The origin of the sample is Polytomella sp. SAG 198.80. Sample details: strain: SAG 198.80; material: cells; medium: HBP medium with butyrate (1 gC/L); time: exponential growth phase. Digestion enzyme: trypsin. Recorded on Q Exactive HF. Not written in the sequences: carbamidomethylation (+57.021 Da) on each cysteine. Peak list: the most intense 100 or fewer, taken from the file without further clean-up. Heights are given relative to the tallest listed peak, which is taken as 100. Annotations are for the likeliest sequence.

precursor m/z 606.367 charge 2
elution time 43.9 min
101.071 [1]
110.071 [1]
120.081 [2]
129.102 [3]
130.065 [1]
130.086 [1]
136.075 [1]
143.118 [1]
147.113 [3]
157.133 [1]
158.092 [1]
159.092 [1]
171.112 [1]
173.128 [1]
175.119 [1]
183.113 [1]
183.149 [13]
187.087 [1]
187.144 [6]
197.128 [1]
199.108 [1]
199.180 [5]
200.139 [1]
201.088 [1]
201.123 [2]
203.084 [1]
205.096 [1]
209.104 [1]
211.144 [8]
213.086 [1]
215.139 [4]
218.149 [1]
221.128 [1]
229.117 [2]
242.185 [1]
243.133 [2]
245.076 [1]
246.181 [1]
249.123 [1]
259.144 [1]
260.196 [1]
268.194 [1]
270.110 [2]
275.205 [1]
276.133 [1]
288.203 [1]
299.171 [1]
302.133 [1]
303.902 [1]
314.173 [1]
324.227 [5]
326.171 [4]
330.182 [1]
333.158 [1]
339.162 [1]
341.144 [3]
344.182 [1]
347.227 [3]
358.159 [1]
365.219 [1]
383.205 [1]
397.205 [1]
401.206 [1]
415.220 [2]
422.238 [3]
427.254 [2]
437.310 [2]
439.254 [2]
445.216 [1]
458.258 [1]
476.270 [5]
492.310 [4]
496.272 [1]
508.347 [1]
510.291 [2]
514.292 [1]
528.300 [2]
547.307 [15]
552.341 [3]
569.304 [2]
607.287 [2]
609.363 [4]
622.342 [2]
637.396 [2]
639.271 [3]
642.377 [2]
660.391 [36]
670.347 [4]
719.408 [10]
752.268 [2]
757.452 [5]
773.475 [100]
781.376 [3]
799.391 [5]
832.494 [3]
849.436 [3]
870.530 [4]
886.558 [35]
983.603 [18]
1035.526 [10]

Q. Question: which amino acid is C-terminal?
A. Lysine (K).

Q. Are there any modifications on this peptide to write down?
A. No modifications to list.

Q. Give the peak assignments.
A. 147.113 (y1); 246.181 (y2); 347.227 (y3); 476.270 (y4); 547.307 (y5); 660.391 (y6); 773.475 (y7); 886.558 (y8); 983.603 (y9); 492.310 (y9(2+)); 229.117 (b2); 326.171 (b3); 439.254 (b4); 552.341 (b5); 129.102 (y1-18); 130.086 (y1-17); 458.258 (y4-18); 642.377 (y6-18); 201.123 (a2); 183.149 (int. PI-28); 201.088 (int. AE); 211.144 (int. PI); 213.086 (int. DP); 302.133 (int. AET); 314.173 (int. LAE); 324.227 (int. PIL); 415.220 (int. LAET); 427.254 (int. LLAE); 437.310 (int. PILL); 508.347 (int. PILLA)

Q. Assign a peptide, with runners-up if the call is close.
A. LDPILLAETVK
Probability: 0.99

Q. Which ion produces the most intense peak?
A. It is y7 at m/z 773.475: the last 7 residues (LLAETVK), charge 1+.